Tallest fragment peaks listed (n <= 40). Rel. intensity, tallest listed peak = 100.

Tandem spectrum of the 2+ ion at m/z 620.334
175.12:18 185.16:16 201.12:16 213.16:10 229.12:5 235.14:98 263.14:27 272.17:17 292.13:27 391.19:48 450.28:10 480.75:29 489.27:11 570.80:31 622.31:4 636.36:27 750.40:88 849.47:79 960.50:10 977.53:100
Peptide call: VYQVNWFRK
Estimated confidence: 0.99
Formula: C60H86N16O13
Monoisotopic mass: 1238.6560 Da
Intensity explained: 87%
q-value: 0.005
Measured neutral mass: 1238.653 Da
Matched peaks: 977.53: y7; 235.14: a2; 750.40: y5; 849.47: y6; 391.19: b3; 570.80: y8++; 480.75: y7-NH3++; 263.14: b2; 636.36: y4; 292.13: internal YQ; 489.27: y7++; 960.50: y7-NH3; 450.28: y3

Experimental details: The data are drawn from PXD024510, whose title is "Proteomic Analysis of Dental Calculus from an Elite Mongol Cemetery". Experimental condition: organism: Homo sapiens; material: dental calculus (archaeological); extract: SP3 protein extraction, trypsin digest. Digestion was done with trypsin. For these measurements the instrument was Q Exactive.